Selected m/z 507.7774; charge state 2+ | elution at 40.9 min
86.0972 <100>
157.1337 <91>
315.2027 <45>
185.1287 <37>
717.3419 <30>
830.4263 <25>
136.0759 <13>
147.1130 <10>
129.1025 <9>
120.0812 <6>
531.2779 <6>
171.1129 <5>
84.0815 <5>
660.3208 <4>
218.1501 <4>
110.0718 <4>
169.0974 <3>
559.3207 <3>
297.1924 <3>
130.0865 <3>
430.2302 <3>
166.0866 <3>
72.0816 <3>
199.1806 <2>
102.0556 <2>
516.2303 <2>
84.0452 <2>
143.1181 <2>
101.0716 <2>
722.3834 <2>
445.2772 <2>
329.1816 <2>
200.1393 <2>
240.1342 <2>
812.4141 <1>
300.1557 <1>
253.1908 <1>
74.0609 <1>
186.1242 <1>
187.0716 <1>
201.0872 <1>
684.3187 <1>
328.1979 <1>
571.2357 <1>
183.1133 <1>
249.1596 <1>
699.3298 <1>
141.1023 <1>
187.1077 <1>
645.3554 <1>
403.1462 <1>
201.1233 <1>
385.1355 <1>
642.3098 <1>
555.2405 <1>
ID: AILGETDPAK (prob. 99%)
Mass error: +0.9 ppm
Matched intensity: 87%
Cleavages seen: 8 of 9
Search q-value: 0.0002
Observed mass: 1013.540 Da
Peaks accounted for: imm(T) (74.0609), imm(E-H2O) (84.0452), imm(K-NH3) (84.0815), imm(L/I) (86.0972), imm(E) (102.0556), y1-H2O (129.1025), y1-NH3 (130.0865), int(PA-CO) (141.1023), int(LG-CO) (143.1181), y1 (147.1130), a2 (157.1337), int(PA) (169.0974), int(LG) (171.1129), b2 (185.1287), int(GE) (187.0716), y2-H2O (200.1393), y2-NH3 (201.1233), y2 (218.1501), y3-H2O (297.1924), int(LGE) (300.1557), y3 (315.2027), int(GETD) (403.1462), y4 (430.2302), y5 (531.2779), y6-H2O (642.3098), y6 (660.3208), y7-H2O (699.3298), y7 (717.3419), y8-H2O (812.4141), y8 (830.4263)
Likely interfering peptide: EKAEDDLYNVQAK, charge 3, m/z 508.25; its peaks: b3 (329.1816), y4 (445.2772), y5 (559.3207), y6 (722.3834)

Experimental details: Proteins were proteolysed with trypsin. Acquired on Q Exactive.